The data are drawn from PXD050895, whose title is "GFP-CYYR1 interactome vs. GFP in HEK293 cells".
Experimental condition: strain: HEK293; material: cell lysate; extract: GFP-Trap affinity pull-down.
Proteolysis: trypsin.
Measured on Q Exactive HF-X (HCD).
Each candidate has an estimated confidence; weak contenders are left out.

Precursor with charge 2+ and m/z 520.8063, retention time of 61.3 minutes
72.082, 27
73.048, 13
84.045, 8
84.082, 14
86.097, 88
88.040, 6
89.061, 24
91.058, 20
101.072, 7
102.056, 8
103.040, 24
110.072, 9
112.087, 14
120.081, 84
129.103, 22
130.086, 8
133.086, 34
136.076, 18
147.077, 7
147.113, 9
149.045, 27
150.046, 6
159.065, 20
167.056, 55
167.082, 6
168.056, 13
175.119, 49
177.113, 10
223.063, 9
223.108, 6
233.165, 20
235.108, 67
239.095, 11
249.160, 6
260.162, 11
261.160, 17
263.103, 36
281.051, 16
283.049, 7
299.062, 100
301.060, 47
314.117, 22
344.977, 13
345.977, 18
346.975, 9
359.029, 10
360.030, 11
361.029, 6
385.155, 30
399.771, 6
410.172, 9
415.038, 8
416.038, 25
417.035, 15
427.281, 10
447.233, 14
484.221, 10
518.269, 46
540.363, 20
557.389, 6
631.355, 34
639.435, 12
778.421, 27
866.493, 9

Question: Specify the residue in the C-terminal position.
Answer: Arginine (R).

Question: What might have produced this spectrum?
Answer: {"[Gln->pyro-Glu]-QMAAVLLRR": "98%"}

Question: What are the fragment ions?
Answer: 72.082 immonium V, 84.045 a1, 86.097 immonium L/I, 101.072 immonium Q, 112.087 immonium R-NH3, 175.119 y1, 314.117 b3, 385.155 b4, 399.771 y7(2+), 427.281 y3-NH3, 484.221 b5, 540.363 y4-NH3, 557.389 y4, 639.435 y5-NH3, 866.493 b8

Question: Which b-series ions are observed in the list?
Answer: b3, b4, b5 and b8.

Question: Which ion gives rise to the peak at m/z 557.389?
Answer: m/z: 557.389 | Ion: y4 | Description: the last 4 residues (LLRR), charge 1+